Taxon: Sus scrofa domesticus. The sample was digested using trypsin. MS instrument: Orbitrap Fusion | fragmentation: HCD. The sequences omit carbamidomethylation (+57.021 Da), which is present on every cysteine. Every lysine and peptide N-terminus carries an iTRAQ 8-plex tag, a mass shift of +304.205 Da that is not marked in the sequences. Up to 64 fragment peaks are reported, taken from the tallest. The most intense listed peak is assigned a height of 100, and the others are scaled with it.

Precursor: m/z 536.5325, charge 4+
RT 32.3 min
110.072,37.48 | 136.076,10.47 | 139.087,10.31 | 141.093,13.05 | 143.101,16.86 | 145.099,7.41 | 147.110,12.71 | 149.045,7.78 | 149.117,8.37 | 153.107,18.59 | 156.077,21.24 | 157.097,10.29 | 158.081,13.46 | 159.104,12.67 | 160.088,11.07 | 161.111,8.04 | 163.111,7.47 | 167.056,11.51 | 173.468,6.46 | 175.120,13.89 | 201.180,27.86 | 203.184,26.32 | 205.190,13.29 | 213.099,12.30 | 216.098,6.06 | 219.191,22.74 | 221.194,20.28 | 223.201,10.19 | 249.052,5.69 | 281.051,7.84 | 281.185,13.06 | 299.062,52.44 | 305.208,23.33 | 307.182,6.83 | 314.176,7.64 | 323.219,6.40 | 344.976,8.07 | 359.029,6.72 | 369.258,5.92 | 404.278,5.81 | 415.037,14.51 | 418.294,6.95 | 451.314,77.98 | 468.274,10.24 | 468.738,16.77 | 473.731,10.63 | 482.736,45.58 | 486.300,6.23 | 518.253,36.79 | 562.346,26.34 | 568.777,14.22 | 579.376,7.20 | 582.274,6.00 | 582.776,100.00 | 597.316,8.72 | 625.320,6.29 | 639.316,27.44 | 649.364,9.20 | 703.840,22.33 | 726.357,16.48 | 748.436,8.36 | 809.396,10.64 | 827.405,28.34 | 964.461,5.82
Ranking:
- YEETHAELEASQK (prob. 0.99)
Modified residues: only the fixed ones | Elemental formula: C79[13C]14H147N23[15N]2O32 | Calculated monoisotopic mass: 2142.1054 Da | Explained intensity: 46% | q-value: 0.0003 | Neutral mass: 2142.101 Da | Order not fixed by the main ion series: A10-S11
Ion assignments: 582.776 = b7++, 451.314 = y1, 482.736 = b5++, 110.072 = immonium H, 518.253 = b6++, 827.405 = b4, 639.316 = b8++, 562.346 = y2-NH3, 703.840 = b9++, 726.357 = b3, 809.396 = b4-H2O, 473.731 = b5-H2O++, 136.076 = immonium Y, 468.274 = b1, 597.316 = b2, 579.376 = y2, 216.098 = int SQ, 964.461 = b5